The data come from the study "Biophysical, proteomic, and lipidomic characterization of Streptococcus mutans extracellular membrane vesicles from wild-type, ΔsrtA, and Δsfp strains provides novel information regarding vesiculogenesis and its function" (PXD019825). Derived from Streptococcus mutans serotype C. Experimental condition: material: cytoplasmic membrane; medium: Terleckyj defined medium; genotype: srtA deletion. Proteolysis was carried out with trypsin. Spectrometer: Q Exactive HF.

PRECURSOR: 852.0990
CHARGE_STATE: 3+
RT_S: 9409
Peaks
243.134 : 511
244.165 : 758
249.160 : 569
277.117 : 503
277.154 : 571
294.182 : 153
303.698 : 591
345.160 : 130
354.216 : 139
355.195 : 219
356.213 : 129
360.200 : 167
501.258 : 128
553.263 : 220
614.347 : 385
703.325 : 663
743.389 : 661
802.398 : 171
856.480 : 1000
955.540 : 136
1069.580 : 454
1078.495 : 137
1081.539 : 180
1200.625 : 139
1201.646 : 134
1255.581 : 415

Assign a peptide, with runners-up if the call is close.
1. LYFEPLTFEDVMNVIELEQPK | confident, 99%

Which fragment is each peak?
856.480: y7
244.165: y2
703.325: internal PLTFED
743.389: y6
277.154: b2
249.160: a2
243.134: internal IE
277.117: internal FE
1069.580: y9
1255.581: b10
614.347: y5
553.263: b4
355.195: y3-17
1200.625: y10
955.540: y8
345.160: internal VMN
501.258: y4